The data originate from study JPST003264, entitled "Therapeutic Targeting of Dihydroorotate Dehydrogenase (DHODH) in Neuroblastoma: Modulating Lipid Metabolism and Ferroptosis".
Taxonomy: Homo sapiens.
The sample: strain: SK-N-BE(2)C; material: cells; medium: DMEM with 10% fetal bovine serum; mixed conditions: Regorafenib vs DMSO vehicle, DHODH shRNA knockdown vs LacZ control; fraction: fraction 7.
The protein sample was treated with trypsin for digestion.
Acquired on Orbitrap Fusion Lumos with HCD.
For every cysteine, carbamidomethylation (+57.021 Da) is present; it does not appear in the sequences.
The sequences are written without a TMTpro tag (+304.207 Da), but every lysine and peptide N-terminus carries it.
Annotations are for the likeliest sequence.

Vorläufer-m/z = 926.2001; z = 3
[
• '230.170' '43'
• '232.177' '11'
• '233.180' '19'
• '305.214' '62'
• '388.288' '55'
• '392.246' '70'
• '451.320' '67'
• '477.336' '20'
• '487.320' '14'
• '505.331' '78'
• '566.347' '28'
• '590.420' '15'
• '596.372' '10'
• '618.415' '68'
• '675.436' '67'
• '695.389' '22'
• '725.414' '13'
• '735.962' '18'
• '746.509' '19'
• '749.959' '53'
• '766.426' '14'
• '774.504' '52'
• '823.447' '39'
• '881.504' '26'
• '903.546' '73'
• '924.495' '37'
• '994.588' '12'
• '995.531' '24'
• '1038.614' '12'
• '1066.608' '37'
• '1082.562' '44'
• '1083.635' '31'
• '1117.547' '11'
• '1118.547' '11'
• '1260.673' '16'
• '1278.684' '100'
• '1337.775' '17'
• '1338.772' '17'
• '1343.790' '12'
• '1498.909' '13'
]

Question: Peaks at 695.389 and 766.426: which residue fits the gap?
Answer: A difference of 71.037 is observed; it matches alanine (A), residue mass 71.037.

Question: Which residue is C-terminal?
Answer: Lysine, symbol K.

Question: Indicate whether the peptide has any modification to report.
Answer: Modifications to report: none.

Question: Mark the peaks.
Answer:
451.320  y1 +K
566.347  y2 +D
695.389  y3 +E
766.426  y4 +A
823.447  y5 +G
924.495  y6 +T
995.531  y7 +A
1082.562  y8 +S
1278.684  y10 +PV
392.246  b1 +S
505.331  b2 +L
618.415  b3 +I
675.436  b4 +G
774.504  b5 +V
903.546  b6 +E
1066.608  b7 +Y
1498.909  b8 +K
749.959  b8++
1260.673  y10-H2O
487.320  b2-H2O
477.336  a2
590.420  a3
746.509  a5
1038.614  a7
596.372  internal YK
725.414  internal EYK
305.214  whole tag

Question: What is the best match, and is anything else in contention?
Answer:
1) SLIGVEYKPVSATGAEDK (99%)

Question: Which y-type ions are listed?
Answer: y1, y2, y3, y4, y5, y6, y7, y8 and y10.